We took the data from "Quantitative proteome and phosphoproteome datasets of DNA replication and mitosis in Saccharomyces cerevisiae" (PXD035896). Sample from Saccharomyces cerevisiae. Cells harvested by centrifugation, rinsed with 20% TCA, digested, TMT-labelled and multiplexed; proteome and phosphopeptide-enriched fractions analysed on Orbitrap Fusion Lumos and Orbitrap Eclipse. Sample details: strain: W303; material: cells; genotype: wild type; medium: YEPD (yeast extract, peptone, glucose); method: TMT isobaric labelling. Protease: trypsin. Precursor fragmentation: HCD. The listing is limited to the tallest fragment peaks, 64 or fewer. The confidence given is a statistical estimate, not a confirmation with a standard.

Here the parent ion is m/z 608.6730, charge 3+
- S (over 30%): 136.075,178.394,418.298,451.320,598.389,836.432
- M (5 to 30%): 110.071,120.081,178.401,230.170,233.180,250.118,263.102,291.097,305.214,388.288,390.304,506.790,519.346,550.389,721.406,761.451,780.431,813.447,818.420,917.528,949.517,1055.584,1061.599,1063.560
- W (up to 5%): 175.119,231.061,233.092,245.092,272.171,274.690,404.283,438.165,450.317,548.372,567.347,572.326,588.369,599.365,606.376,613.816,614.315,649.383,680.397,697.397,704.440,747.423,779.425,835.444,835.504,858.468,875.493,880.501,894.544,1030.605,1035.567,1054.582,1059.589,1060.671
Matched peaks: 120.081: immonium F | 136.075: immonium Y | 231.061: DD internal | 305.214: tag ion | 390.304: a1 | 418.298: b1 | 451.320: y1 | 519.346: b2 | 588.369: b3-H2O | 598.389: y2 | 606.376: b3 | 721.406: b4 | 761.451: y3 | 818.420: b5-H2O | 836.432: b5 | 858.468: y4-NH3 | 875.493: y4 | 949.517: b6 | 1035.567: a7 | 1063.560: b7
Best hit: [TMTpro]-LTSDDLNYFK[TMTpro] (very high)
Mods: a TMTpro tag on the N-terminus and a TMTpro tag on K10
Elemental formula: C71[13C]14H132N14[15N]4O25
Precursor mass error: +0.5 ppm
Share of listed intensity explained: 65%
Bond coverage: 9 of 9
Protein: D-2-hydroxyglutarate--pyruvate transhydrogenase DLD2 (DLD2, P46681)
Precursor neutral mass: 1822.997 Da
Order not shown by the fragments: none